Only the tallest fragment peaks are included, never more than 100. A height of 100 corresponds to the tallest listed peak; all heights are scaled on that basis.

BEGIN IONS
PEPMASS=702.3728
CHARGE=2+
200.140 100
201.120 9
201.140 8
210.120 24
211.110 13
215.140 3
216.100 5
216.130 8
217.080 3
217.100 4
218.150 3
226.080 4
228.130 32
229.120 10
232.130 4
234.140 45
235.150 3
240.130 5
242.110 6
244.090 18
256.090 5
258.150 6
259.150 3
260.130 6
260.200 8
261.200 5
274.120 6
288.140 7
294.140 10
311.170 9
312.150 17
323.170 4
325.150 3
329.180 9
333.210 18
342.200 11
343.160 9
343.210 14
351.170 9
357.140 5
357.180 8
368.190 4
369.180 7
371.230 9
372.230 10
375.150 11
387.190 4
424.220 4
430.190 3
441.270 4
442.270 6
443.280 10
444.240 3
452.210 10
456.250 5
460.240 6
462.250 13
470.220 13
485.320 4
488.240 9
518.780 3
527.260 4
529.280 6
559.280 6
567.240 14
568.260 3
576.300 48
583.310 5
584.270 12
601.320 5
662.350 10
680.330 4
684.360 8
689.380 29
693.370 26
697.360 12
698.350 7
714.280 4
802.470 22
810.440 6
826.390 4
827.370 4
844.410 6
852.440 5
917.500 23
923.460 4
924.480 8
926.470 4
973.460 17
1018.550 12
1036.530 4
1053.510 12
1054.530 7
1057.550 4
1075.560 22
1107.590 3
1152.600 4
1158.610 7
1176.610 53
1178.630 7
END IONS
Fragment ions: 333.210 [y3] | 462.250 [y4] | 576.300 [y5] | 689.380 [y6] | 802.470 [y7] | 917.500 [y8] | 1018.550 [y9] | 1075.560 [y10] | 1176.610 [y11] | 228.130 [b2] | 329.180 [b3] | 216.130 [y2-H2O] | 444.240 [y4-H2O] | 559.280 [y5-NH3] | 1057.550 [y10-H2O] | 529.280 [y10-H2O(2+)] | 1158.610 [y11-H2O] | 210.120 [b2-H2O] | 211.110 [b2-NH3] | 311.170 [b3-H2O] | 312.150 [b3-NH3] | 368.190 [b4-H2O] | 369.180 [b4-NH3] | 470.220 [b5-NH3] | 584.270 [b6-H2O] | 697.360 [b7-H2O] | 810.440 [b8-H2O] | 924.480 [b9-H2O] | 1053.510 [b10-H2O] | 1152.600 [b11-H2O] | 200.140 [a2] | 693.370 [parent-H2O(2+)] | 217.080 [int TD] | 226.080 [int NE-H2O] | 229.120 [int DL] | 244.090 [int NE] | 325.150 [int NEV-H2O] | 342.200 [int DLI] | 343.160 [int NEV] | 375.150 [int TGTD] | 430.190 [int NEVS]
Peptide candidates: {"QVTGTDLINEVSK": "99%"}
Explained intensity: 62%; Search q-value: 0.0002; Protein: Sterol-4-alpha-carboxylate 3-dehydrogenase, decarboxylating (Nsdhl, Q5PPL3); Measured neutral mass: 1402.731 Da; Cleavage: one end was not made by the enzyme; Stretches of unproven order: Q1-V2, V11-K13

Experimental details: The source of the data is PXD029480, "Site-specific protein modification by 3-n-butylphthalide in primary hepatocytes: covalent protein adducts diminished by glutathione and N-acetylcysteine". Organism: Rattus norvegicus. Protease: trypsin. Source instrument: Q Exactive HF-X.